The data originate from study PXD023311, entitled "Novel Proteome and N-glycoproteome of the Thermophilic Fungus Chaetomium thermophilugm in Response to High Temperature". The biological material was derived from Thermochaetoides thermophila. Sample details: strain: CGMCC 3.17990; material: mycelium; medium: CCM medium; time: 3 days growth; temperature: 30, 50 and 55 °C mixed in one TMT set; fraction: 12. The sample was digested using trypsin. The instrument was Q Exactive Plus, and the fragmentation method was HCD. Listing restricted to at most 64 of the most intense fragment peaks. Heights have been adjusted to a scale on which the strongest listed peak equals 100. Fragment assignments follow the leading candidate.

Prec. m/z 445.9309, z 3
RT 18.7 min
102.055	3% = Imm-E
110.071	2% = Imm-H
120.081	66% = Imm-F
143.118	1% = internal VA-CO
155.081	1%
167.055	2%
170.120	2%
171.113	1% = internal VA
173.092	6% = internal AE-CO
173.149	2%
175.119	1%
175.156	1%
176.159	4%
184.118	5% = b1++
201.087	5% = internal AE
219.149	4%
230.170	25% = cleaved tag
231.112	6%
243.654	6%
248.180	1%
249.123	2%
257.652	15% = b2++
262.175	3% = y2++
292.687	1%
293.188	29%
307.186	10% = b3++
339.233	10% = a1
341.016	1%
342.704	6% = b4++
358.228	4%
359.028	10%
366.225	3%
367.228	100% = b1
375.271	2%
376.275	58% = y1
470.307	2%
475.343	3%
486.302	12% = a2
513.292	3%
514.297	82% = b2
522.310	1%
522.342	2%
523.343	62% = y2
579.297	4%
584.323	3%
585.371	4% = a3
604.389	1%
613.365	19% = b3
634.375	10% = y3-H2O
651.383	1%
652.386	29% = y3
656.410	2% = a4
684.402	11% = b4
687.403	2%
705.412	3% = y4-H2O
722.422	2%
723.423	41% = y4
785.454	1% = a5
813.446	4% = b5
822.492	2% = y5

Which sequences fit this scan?
[+229.1629]-HFVAEFK[+229.1629]
Probability correct: 0.99

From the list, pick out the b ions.
b1, b2, b3, b4 and b5.